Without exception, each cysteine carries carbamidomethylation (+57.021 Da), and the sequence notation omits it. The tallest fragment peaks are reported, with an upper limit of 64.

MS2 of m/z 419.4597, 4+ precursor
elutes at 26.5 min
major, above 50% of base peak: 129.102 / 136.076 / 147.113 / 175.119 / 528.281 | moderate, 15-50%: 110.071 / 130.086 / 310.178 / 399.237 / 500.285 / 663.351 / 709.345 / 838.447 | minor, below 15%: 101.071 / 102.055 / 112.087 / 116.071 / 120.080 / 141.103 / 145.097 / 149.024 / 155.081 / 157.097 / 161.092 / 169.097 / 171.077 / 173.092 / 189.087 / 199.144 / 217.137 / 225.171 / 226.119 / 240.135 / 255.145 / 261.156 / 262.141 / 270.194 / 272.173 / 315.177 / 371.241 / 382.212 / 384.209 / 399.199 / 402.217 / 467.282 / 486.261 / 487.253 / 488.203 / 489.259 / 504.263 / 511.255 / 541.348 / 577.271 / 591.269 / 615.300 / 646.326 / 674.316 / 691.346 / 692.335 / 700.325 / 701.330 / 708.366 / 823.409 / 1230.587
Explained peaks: 147.113 y1; 262.141 y2; 504.263 y4; 708.366 y12^2; 173.092 b2; 129.102 y1-H2O; 130.086 y1-NH3; 486.261 y4-H2O; 1230.587 y10-NH3; 615.300 y10-H2O^2; 155.081 b2-H2O; 577.271 b11-H2O^2; 145.097 a2; 101.071 immonium Q; 102.055 immonium E
Match: ATSPAQKDEDKELDK [0.90]
Mods: none
Chemical formula: C69H115N19O29
Matched intensity: 29%
Bonds covered: 5 of 14
Observed mass: 1673.810 Da

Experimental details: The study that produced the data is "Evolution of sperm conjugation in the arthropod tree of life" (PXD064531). Experimental condition: organism: Cuerna striata; material: spermatostyles (pooled from several males); extract: SDS-PAGE gel slice, in-gel tryptic digest; fraction: gel slice 2. Protein cleavage by trypsin. For these measurements the instrument was Orbitrap Fusion Lumos.